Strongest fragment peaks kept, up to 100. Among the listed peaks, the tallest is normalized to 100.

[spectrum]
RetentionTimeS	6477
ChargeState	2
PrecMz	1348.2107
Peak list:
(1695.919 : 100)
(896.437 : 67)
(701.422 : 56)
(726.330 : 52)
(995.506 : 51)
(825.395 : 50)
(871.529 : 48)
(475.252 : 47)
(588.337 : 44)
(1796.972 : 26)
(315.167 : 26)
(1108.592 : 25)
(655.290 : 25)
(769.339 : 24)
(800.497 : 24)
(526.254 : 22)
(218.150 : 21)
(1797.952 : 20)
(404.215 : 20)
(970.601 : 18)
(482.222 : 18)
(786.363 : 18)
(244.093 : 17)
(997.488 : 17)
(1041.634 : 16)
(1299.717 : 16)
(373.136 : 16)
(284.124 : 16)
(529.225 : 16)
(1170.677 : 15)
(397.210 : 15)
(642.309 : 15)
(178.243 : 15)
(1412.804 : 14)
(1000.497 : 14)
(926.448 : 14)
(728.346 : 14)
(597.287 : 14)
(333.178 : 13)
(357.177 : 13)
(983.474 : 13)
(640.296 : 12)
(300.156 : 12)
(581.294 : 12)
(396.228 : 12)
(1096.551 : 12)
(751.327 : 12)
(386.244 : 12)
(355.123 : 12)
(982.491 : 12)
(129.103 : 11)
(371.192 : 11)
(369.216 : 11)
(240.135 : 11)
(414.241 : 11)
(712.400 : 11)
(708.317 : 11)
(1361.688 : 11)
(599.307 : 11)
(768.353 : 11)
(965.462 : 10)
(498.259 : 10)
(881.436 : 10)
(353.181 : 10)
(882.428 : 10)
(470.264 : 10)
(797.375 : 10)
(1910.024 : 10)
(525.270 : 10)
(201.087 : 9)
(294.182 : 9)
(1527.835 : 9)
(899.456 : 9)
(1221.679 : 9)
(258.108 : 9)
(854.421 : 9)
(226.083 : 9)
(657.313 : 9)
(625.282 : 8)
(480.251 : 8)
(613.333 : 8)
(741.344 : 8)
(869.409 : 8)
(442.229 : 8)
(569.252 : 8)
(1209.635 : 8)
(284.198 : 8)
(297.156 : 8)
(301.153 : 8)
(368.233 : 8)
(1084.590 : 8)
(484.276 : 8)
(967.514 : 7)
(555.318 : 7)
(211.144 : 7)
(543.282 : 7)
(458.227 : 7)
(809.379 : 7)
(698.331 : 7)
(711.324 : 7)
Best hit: GSIGVENELTPADIEEAVAVIIAADAK
ID confidence: 0.99
Mods: none
Calculated monoisotopic mass: 2694.3964 Da
Share of listed intensity explained: 54%
Bond coverage: 20 of 26
Precursor neutral mass: 2694.407 Da
Fragment ions: 129.103: y1-H2O, 201.087: internal EA, 218.150: y2, 226.083: internal EN-H2O, 240.135: b3-H2O, 244.093: internal EN, 258.108: internal AAD, 284.124: internal PAD, 284.198: internal AVI, 297.156: b4-H2O, 300.156: internal ADI, 315.167: b4, 333.178: y3, 357.177: internal NEL, 371.192: internal EAVA, 373.136: internal ENE, 386.244: a5, 396.228: b5-H2O, 397.210: internal PADI, 404.215: y4, 414.241: b5, 458.227: y5-NH3, 475.252: y5, 525.270: b6-H2O, 526.254: internal PADIE, 543.282: b6, 588.337: y6, 640.296: b7-NH3, 701.422: y7, 768.353: b8-H2O, 769.339: b8-NH3, 786.363: b8, 800.497: y8, 871.529: y9, 881.436: b9-H2O, 882.428: b9-NH3, 899.456: b9, 970.601: y10, 982.491: b10-H2O, 983.474: b10-NH3, 1000.497: b10, 1041.634: y11, 1170.677: y12, 1299.717: y13, 1412.804: y14, 1527.835: y15, 1695.919: y17, 1796.972: y18

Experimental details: Origin (species): Moorella thermoacetica ATCC 39073. Recorded for this sample: strain: ATCC 39073. Proteolytic enzyme: trypsin. Fragment spectra were generated by HCD and measured on Orbitrap Fusion Lumos.